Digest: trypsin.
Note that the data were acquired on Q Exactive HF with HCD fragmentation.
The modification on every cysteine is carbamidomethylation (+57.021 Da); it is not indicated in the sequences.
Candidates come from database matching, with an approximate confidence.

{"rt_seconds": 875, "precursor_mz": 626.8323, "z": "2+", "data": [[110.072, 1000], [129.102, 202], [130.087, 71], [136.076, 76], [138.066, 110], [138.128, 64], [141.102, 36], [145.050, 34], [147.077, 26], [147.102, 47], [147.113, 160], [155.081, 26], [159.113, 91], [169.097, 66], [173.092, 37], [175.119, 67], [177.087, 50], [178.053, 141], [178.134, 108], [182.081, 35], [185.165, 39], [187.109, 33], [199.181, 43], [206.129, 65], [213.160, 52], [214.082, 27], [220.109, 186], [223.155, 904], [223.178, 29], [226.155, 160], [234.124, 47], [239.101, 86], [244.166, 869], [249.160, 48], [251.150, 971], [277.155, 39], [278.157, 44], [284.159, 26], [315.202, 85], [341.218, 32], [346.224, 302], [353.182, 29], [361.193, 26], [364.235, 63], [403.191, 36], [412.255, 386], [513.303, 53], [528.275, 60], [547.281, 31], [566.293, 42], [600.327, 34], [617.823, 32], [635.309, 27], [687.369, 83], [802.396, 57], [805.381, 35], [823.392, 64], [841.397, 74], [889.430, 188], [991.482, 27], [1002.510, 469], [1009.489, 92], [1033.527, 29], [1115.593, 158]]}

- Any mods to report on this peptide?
  None.

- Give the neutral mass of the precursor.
  In daltons, 1251.650, from (m/z − 1.00728) × 2.

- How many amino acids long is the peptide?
  Length: 12 residues.

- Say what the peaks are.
  * 147.113 = y1
* 244.166 = y2
* 315.202 = y3
* 412.255 = y4
* 513.303 = y5
* 687.369 = y7
* 802.396 = y8
* 889.430 = y9
* 1002.510 = y10
* 1115.593 = y11
* 251.150 = b2
* 364.235 = b3
* 566.293 = b5
* 841.397 = b8
* 1009.489 = b10
* 129.102 = y1-18
* 130.087 = y1-17
* 226.155 = y2-18
* 346.224 = b3-18
* 635.309 = b6-18
* 823.392 = b8-18
* 991.482 = b10-18
* 223.155 = a2
* 617.823 = precursor-18^2
* 141.102 = internal PA-28
* 169.097 = internal PA
* 110.072 = imm H

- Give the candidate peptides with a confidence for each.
  HLLSDSSTPAPK (confident)

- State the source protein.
  Uncharacterized protein (CHLRE_04g216000v5, A0A2K3DTQ6), residues 558 to 569.

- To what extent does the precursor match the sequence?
  The error is +3.3 ppm, given a calculated m/z of 626.8302.

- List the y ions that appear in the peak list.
  y1, y2, y3, y4, y5, y7, y8, y9, y10 and y11.